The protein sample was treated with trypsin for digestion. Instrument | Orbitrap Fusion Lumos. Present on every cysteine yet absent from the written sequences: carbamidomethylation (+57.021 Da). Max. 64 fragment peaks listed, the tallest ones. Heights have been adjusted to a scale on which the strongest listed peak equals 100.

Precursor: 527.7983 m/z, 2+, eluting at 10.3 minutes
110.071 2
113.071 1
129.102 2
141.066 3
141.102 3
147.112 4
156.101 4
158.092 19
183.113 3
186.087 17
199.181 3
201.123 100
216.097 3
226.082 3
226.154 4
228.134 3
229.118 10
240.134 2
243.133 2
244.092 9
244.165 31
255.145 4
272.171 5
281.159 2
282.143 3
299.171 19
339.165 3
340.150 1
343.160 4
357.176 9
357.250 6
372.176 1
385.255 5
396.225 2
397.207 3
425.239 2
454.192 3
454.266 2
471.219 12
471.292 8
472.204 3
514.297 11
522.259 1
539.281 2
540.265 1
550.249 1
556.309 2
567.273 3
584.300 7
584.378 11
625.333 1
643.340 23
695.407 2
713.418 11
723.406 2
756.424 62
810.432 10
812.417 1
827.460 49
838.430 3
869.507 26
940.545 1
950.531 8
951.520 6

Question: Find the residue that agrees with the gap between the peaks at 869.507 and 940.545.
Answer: With a residue mass of 71.037, alanine (A) matches the gap of 71.038.

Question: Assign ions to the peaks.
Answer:
- 158.09: a2
- 186.09: b2
- 255.15: y2-NH3
- 272.17: y2
- 281.16: b3-H2O
- 282.14: b3-NH3
- 299.17: b3
- 372.18: internal-LEE
- 385.26: y3
- 514.30: y4
- 625.33: y5-H2O
- 643.34: y5
- 756.42: y6
- 869.51: y7
- 940.55: y8

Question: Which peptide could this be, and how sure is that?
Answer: NAILEELPR (almost certain)